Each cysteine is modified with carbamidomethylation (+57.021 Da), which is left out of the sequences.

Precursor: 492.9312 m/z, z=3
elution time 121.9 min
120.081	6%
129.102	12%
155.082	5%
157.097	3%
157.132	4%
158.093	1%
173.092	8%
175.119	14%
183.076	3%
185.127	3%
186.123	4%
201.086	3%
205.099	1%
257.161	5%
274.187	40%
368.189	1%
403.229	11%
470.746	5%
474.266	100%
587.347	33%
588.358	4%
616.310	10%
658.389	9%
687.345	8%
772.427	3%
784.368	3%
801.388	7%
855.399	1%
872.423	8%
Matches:
#1 EAGKTFANAIAEVR: high, 99%
Modified residues: none; Formula: C64H105N19O21; Calculated monoisotopic mass: 1475.7732 Da; Explained intensity: 89%; Bond coverage: 8 of 13; Source protein: Bifunctional protein PutA (putA, Q88D80); Taxon: Pseudomonas putida; Measured neutral mass: 1475.772 Da; Order not shown by the fragments: E1-A2, G3-A7
Peak assignments: 120.081 [Imm-F] | 157.132 [internal AI-28] | 158.093 [y1-17] | 173.092 [a2] | 175.119 [y1] | 183.076 [b2-18] | 185.127 [internal AI] | 186.123 [internal GK] | 201.086 [b2] | 257.161 [y2-17] | 274.187 [y2] | 368.189 [b4-18] | 403.229 [y3] | 474.266 [y4] | 587.347 [y5] | 616.310 [b6-18] | 658.389 [y6] | 687.345 [b7-18] | 772.427 [y7] | 801.388 [b8-18] | 872.423 [b9-18]

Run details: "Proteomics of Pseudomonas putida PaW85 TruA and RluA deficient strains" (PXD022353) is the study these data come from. organism=Pseudomonas putida KT2440. Conditions of this sample: strain: PaW85 (KT2440 isogenic); material: whole cells; genotype: wild type; medium: M9 glucose + casamino acids; time: mid-log phase. Proteolysis was carried out with trypsin. The mass spectrometer was LTQ Orbitrap XL.